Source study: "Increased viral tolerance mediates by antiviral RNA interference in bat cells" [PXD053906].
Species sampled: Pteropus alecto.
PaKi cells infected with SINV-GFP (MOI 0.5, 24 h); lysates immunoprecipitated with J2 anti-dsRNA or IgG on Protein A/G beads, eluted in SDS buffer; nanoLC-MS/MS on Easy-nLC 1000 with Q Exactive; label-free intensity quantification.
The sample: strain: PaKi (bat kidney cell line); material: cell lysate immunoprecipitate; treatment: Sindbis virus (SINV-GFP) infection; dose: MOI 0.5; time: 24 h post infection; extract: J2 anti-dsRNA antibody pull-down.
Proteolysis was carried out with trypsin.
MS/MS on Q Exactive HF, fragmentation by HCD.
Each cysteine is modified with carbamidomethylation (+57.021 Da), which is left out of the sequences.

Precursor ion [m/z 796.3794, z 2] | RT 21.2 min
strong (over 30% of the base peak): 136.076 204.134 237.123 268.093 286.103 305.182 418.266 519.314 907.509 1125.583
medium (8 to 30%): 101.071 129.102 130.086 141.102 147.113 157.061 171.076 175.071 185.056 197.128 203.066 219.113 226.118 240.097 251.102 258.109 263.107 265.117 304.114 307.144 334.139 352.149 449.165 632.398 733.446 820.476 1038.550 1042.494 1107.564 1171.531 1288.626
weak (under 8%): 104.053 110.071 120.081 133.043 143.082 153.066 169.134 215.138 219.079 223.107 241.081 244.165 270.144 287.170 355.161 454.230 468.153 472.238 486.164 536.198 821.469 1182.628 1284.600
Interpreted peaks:
immonium M 104.053
immonium Y 136.076
a2 175.071
b2-H2O 185.056
internal-TL-H2O 197.128
b2 203.066
internal-TL 215.138
internal-SM 219.079
internal-YS-CO 223.107
internal-TY-CO 237.123
internal-YS 251.102
internal-TY 265.117
b3-H2O 286.103
b3 304.114
internal-STY-H2O 334.139
internal-STY 352.149
b4-H2O 449.165
y5 519.314
b5-H2O 536.198
y6 632.398
y7 733.446
y8 820.476
y9 907.509
y10 1038.550
y11-H2O 1107.564
y11 1125.583
Best candidate: DSTYSMSSTLSLTKA
Estimated confidence: confident
Calculated monoisotopic mass: 1590.7447 Da | Precursor error: -0.3 ppm | Backbone bonds with an ion: 9 of 14 | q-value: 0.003 | Observed mass: 1590.744 Da